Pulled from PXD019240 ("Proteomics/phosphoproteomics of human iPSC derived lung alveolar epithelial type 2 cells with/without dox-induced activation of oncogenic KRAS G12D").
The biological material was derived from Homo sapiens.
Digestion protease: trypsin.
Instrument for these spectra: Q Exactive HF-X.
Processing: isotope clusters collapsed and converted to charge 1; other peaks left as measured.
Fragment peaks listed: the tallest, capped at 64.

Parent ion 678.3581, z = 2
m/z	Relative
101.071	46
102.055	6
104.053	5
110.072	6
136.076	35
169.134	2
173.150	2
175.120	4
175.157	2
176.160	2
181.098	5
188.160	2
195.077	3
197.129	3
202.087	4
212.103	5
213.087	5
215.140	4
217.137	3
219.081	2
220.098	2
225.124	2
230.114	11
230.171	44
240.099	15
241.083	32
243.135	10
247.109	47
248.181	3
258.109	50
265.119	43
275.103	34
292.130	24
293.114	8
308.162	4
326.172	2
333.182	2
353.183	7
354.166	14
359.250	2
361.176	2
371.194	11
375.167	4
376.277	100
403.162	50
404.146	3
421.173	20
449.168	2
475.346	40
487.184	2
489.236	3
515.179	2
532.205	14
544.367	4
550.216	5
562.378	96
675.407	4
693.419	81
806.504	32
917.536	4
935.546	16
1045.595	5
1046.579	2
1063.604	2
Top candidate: EYQELMSVK[TMT6plex]
Estimated probability: 0.99
Other possibilities: n/a
Modified residues: a TMT 6/10/11-plex tag on K9; Chemical formula: C57[13C]4H99N12[15N]O19S; Calculated mass: 1354.7005 Da; Precursor error: +0.8 ppm; Explained intensity: 83%; Cleavages seen: 7 of 8; Neutral mass: 1354.702 Da; Residues whose order the peaks leave open: E1-Y2
Peaks accounted for: 101.071 [imm. Q] | 102.055 [a1] | 104.053 [imm. M] | 136.076 [imm. Y] | 215.140 [internal-EL-CO] | 219.081 [internal-MS] | 225.124 [internal-EL-H2O] | 230.114 [internal-QE-CO] | 230.171 [cleaved tag] | 240.099 [internal-QE-H2O] | 243.135 [internal-EL] | 258.109 [internal-QE] | 265.119 [a2] | 275.103 [b2-H2O] | 292.130 [internal-YQ] | 293.114 [b2] | 353.183 [internal-QEL-H2O] | 359.250 [y1-NH3] | 371.194 [internal-QEL] | 376.277 [y1] | 403.162 [b3-H2O] | 404.146 [b3-NH3] | 421.173 [b3] | 475.346 [y2] | 532.205 [b4-H2O] | 544.367 [y3-H2O] | 550.216 [b4] | 562.378 [y3] | 675.407 [y4-H2O] | 693.419 [y4] | 806.504 [y5] | 917.536 [y6-H2O] | 935.546 [y6] | 1045.595 [y7-H2O] | 1046.579 [y7-NH3] | 1063.604 [y7]